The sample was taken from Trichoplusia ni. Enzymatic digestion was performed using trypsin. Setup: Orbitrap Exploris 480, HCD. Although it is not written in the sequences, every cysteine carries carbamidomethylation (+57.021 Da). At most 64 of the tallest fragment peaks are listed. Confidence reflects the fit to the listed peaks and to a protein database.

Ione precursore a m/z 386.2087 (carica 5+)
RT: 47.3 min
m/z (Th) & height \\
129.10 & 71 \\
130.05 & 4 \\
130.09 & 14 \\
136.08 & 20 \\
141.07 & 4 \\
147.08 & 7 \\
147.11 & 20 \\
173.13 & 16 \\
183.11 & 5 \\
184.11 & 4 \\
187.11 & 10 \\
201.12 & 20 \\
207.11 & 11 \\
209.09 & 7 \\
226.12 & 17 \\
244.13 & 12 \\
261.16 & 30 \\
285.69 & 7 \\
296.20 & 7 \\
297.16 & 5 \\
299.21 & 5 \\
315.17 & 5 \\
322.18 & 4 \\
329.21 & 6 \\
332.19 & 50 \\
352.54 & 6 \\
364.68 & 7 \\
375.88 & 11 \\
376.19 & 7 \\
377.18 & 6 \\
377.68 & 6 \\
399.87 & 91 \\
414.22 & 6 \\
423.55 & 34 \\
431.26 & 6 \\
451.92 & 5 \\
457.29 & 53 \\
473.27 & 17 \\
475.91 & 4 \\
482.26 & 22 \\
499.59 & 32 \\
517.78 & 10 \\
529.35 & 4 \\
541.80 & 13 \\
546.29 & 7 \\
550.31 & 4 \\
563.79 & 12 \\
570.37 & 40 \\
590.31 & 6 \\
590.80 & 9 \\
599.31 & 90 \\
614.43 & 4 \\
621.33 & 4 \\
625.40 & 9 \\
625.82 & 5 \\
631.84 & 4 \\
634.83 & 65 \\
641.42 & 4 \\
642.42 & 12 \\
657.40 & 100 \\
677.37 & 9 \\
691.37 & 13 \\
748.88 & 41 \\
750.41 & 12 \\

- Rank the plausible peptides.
  AYVRLARDHDALDVANK
Confidence: confident, 99%

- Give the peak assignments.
  399.87 is b10^3+; 599.31 is b10^2+; 129.10 is y1-18; 634.83 is b11^2+; 332.19 is y3; 748.88 is b13^2+; 423.55 is b11^3+; 499.59 is b13^3+; 261.16 is y2; 136.08 is imm. Y; 147.11 is y1; 473.27 is b8^2+; 130.09 is y1-17; 541.80 is b9^2+; 691.37 is b12^2+; 244.13 is y2-17; 207.11 is a2; 590.80 is b10-17^2+; 546.29 is y5; 431.26 is y4; 590.31 is b10-18^2+; 625.82 is b11-18^2+; 315.17 is y3-17

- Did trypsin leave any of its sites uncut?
  The missed-cleavage count is 2, with no cut after R4 and R7.

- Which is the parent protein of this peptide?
  60S ribosomal protein L23a (LOC113507000, A0A7E5WZK0), residues 278 to 294.

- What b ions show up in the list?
  b8, b9, b10, b11, b12 and b13.